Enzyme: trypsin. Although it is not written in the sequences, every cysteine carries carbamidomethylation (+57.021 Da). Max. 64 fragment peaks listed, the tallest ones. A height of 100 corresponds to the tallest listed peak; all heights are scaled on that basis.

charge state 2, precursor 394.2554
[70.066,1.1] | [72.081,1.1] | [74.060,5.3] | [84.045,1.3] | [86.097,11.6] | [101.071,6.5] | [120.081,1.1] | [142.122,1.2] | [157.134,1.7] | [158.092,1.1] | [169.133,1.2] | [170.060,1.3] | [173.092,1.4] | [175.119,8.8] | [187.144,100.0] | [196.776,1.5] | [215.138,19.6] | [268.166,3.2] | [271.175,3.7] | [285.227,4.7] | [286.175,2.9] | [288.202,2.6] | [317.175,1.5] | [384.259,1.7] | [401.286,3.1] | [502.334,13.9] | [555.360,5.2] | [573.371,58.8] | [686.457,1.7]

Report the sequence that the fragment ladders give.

The precursor at m/z 394.2554, charge 2+, has a neutral mass of 786.496 Da.

y ladder (C-terminus first), start = water + proton (19.018):
y1 175.119: +156.101 = R
y2 288.202: +113.083 = L/I
y3 401.286: +113.084 = L/I
y4 502.334: +101.048 = T
y5 573.371: +71.037 = A
y6 686.457: +113.086 = L/I
MH+ minus the last y ion: 101.05 = T

b series | from N-terminus | start H+ (1.007):
b2 215.138: +214.131 = a gap that fits L/I + T (order open)
b3 286.175: +71.037 = A

Sequence matched: TLATLLR (theoretical mass 786.496 Da). Telling L from I takes more than these masses.

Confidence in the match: 99%
Identified fragments:
175.12  y1 +R
288.20  y2 +L
401.29  y3 +L
502.33  y4 +T
573.37  y5 +A
686.46  y6 +L
215.14  b2 +TL
286.18  b3 +A
158.09  y1-NH3
271.18  y2-NH3
384.26  y3-NH3
555.36  y5-H2O
268.17  b3-H2O
74.06  a1
187.14  a2
173.09  int AT
86.10  imm. L/I